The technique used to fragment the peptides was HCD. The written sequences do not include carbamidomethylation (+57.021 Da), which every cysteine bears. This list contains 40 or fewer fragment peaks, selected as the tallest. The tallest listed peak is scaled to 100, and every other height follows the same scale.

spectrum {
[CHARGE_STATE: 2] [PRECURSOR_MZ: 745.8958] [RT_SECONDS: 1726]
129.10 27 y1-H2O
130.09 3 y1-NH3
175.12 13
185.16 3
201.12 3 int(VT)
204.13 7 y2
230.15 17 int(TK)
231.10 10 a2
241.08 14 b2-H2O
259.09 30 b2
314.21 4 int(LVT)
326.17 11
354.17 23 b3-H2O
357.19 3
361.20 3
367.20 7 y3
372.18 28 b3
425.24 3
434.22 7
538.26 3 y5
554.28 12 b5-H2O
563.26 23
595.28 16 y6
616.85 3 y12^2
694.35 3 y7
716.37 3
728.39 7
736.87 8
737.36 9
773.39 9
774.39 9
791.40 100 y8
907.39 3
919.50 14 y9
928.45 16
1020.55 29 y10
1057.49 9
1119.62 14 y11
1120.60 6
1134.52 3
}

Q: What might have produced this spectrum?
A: EELVTKPVGGNYGK
Chance of being right: 99%
Other possibilities: none